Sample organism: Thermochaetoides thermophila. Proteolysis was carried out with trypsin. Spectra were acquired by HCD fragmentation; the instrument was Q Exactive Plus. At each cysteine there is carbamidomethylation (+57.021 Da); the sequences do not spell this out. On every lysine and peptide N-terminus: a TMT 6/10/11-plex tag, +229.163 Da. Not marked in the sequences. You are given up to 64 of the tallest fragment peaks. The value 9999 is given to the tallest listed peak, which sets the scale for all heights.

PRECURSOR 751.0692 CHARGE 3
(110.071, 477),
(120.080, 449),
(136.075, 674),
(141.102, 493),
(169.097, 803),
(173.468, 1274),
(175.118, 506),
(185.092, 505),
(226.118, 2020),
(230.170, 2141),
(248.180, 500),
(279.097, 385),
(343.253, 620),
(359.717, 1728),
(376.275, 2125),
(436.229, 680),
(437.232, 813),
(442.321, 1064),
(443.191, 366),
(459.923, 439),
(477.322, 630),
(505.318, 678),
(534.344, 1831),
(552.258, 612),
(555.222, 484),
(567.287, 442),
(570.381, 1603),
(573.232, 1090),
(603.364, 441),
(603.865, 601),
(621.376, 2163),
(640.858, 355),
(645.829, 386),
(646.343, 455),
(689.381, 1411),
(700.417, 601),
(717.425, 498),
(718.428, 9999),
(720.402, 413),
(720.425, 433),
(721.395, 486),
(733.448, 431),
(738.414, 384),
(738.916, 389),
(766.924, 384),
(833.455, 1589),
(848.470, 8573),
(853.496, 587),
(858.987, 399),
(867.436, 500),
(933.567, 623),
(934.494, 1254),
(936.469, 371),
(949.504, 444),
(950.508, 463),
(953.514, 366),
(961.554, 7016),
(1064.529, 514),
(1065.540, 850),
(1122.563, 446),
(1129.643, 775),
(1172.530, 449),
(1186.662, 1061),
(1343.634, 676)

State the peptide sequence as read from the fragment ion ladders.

The precursor has m/z 751.0692 and charge 3+, which gives a neutral mass of 2250.186 Da.

The y-ion series, read from the C-terminus, with a start of 19.018 (water plus a proton):
y1 376.275: +357.257 = K(+229.16)
y2 477.322: +101.047 = T
y3 534.344: +57.022 = G
y4 621.376: +87.032 = S
y5 718.428: +97.052 = P
y6 833.455: +115.027 = D
y7 934.494: +101.039 = T
y8 1065.540: +131.046 = M
y9 1122.563: +57.023 = G
From the last y ion to the whole peptide (MH+): 1128.63 = residues left unassigned

b fragments, read from the N-terminus, starting with one proton (1.007):
b1 343.253: +342.246 = L/I with the terminal +229.16
b2 442.321: +99.068 = V
b3 570.381: +128.060 = Q
b4 733.448: +163.067 = Y
b5 848.470: +115.022 = D
b6 961.554: +113.084 = L/I
b8 1129.643: +168.089 = tentatively A + P, order unknown
b9 1186.662: +57.019 = G

So far the sequence reads LVQYDL[gap 168.089]GMTDPSGTK, with masses in place of the unread parts. Read L as L or I.

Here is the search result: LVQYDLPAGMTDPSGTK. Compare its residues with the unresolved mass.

The gap of 168.089 is PA, calculated 168.090.
Whole peptide: calculated 2250.197 Da, measured 2250.186.

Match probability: 99%
Peak identities:
mz,ion
136.075,imm. Y
141.102,int PA-28
169.097,int PA
185.092,int PS
226.118,int PAG
230.170,whole tag
279.097,int YD
343.253,b1
359.717,y5^2
376.275,y1
442.321,b2
477.322,y2
534.344,y3
570.381,b3
573.232,int PAGMTD
603.364,y4-18
621.376,y4
645.829,y11^2
700.417,y5-18
718.428,y5
733.448,b4
833.455,y6
848.470,b5
934.494,y7
961.554,b6
1065.540,y8
1122.563,y9
1129.643,b8
1186.662,b9